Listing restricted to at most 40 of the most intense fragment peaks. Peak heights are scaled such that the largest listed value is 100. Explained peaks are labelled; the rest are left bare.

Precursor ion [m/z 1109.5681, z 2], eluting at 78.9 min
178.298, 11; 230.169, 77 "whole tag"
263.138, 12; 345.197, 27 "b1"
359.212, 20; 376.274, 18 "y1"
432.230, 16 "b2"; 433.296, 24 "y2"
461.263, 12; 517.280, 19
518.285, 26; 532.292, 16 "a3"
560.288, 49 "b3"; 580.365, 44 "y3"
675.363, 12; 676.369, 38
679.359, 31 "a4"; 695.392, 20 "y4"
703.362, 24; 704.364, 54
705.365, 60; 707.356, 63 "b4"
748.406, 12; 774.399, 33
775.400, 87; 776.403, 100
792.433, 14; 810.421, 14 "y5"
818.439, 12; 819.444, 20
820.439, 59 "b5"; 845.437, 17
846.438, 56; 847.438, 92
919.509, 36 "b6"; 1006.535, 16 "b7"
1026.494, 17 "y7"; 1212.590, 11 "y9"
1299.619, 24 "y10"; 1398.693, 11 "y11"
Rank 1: [+229.1629]-DSQFLVSSVTDDDFGK[+229.1629] [99%]
PTMs: a TMT 6/10/11-plex tag on the N-terminus and a TMT 6/10/11-plex tag on K16
Chemical formula: C92[13C]8H154N20[15N]2O34
Precursor mass error: +0.4 ppm
Backbone bonds with an ion: 13 of 15
Observed mass: 2217.122 Da
Order not shown by the fragments: S8-V9, T10-D11

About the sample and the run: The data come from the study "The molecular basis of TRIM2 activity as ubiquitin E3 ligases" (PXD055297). The study covers Homo sapiens and Mus musculus. Recorded for this sample: method: TMT isobaric labelling, high pH reversed-phase fractionation, nanoLC-MS/MS DDA; fraction: fraction 10. Proteolysis: trypsin. MS/MS fragmentation: HCD.